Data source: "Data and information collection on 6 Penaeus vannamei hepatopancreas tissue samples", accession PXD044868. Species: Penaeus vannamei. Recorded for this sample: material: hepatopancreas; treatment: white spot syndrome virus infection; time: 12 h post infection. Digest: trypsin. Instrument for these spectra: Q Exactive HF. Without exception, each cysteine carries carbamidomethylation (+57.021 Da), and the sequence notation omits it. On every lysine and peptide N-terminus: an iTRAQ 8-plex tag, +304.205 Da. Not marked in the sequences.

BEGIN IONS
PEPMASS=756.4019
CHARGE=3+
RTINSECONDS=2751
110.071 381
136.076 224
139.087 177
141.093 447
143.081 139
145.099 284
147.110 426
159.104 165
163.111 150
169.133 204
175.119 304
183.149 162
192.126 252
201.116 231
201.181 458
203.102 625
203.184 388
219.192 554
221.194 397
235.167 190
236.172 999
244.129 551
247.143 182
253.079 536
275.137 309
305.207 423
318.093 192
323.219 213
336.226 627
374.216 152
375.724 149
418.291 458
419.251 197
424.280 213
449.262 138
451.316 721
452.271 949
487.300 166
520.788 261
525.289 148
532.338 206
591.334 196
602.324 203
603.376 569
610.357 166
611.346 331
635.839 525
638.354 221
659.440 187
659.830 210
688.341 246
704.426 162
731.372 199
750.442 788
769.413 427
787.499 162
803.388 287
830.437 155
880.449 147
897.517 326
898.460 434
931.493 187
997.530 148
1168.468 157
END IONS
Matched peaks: y1 = 451.32, y2 = 611.35, y4 = 769.41, y5 = 898.46, y6 = 997.53, b1 = 419.25, b2 = 532.34, b3 = 603.38, b4 = 750.44, b5 = 897.52, y5-18 = 880.45
Matches:
* NLAFFSTNAVEGTCK - 99%
Mods: only the fixed ones; Elemental formula: C86[13C]14H159N25[15N]2O30S; Calculated mass: 2266.1877 Da; Precursor error: -1.7 ppm; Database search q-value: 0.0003; Order taken from the database: S6-A9, G12-T13